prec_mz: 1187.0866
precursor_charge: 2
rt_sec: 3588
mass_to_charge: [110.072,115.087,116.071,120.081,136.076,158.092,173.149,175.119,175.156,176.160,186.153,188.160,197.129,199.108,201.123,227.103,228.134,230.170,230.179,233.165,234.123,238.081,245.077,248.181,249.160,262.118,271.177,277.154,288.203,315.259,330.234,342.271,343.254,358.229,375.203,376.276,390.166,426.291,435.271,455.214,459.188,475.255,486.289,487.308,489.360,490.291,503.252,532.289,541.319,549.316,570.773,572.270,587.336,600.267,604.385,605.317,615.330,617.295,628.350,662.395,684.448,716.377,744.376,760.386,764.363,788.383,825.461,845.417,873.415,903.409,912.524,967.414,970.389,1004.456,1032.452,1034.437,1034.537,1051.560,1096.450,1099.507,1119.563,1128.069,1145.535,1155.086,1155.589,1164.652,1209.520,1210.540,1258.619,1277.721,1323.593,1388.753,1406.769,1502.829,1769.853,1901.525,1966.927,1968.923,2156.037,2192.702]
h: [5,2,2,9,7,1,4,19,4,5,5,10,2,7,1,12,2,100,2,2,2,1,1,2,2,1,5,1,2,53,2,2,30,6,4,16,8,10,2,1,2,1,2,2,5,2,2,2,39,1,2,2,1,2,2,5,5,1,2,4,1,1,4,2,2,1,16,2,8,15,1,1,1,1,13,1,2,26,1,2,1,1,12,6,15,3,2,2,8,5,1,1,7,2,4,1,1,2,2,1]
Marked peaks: cleaved tag (230.17); a1 (315.26); b3-CH4SO (541.32); b1 (343.25); y8 (1051.56); y1 (175.12); y6 (825.46); prec-CH4SO²⁺ isotope (1155.59); b6-CH4SO (903.41); b7-CH4SO (1032.45); b8-CH4SO (1145.54); b2-CH4SO (426.29); F immonium (120.08); int PEY (390.17); b9-CH4SO (1258.62); Y immonium (136.08); y11 (1406.77); prec-CH4SO²⁺ (1155.09); b3 (605.32); y2-NH3 (271.18); y10 (1277.72); int LNF (375.20); y5 (662.40); y9 (1164.65); y4-NH3 (532.29); int IPEY (503.25); y2 (288.20); y8-NH3 (1034.54); b4-CH4SO (628.35); y3 (435.27); int PEYLNF (764.36); b8 (1209.52); b2 (490.29); y16-CH4SO (1966.93); b7 (1096.45); b6 (967.41); y11-H2O (1388.75); y4 (549.32); int PEYLN (617.30); y1-NH3 (158.09); b5-CH4SO (788.38)
Hits:
1. [TMT6plex]-IM[Oxidation]DSC[Carbamidomethyl]DELIPEYLNFIR (99%)
Mods: a TMT 6/10/11-plex tag on the N-terminus, oxidation on M2 and carbamidomethylation on C5
Cleavages seen: 13 of 16
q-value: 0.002
Protein match: Heat shock protein HSP 90-beta (Hsp90ab1, P11499)
Species: Mus musculus
Neutral mass: 2372.159 Da

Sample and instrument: The sample originates from Mus musculus. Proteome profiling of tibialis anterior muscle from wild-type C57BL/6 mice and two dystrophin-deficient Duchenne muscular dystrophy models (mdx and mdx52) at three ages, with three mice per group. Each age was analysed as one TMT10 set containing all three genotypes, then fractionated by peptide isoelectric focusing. Recorded for this sample: strain: C57BL/6 background; material: tibialis anterior muscle; health: mixed: healthy and Duchenne muscular dystrophy models; multiplexed genotypes: wild type, mdx, mdx52 (3 mice each); fraction: IEF fraction 11. Proteins were proteolysed with trypsin. Fragmentation was carried out by HCD, with Q Exactive as the instrument.